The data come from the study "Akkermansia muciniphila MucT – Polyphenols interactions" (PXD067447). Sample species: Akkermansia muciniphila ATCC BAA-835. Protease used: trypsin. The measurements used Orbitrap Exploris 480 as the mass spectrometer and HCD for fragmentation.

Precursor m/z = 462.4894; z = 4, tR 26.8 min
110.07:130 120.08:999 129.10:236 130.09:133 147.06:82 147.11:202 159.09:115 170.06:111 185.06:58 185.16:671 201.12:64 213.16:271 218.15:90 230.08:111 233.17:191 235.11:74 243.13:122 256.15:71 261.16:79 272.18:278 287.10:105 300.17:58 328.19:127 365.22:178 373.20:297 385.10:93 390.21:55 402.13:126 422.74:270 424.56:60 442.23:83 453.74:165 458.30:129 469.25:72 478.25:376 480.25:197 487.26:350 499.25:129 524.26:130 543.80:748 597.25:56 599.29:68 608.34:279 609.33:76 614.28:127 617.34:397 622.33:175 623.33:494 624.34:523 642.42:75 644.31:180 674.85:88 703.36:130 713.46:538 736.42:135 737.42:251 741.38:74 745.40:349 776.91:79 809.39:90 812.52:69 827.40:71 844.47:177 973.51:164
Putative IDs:
1. LVDNGDFLEVHKDFAK | 0.99
PTMs: none; Calculated mass: 1845.9261 Da; Matched intensity: 66%; Bond coverage: 14 of 15; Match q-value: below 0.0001; Source protein: Carboxyl transferase (Amuc_0201, B2UM96); Protein's organism: Akkermansia muciniphila; Order not fixed by the main ion series: L1-V2
Identified fragments: 110.07 (imm. H), 120.08 (imm. F), 129.10 (y1-H2O), 130.09 (y1-NH3), 147.11 (y1), 185.16 (a2), 201.12 (y2-NH3), 213.16 (b2), 218.15 (y2), 230.08 (int. DN), 233.17 (int. FL-CO), 243.13 (int. LE), 261.16 (int. FL), 287.10 (int. DNG), 328.19 (b3), 365.22 (y3), 373.20 (y6++), 402.13 (int. DNGD), 422.74 (y7++), 442.23 (b4), 469.25 (y12+++), 478.25 (y8-H2O++), 480.25 (y4), 487.26 (y8++), 499.25 (b5), 543.80 (y9++), 597.25 (b6-NH3), 608.34 (y5), 614.28 (b6), 617.34 (y10++), 674.85 (y11++), 703.36 (y12++), 745.40 (y6), 809.39 (y14-NH3++), 844.47 (y7), 973.51 (y8)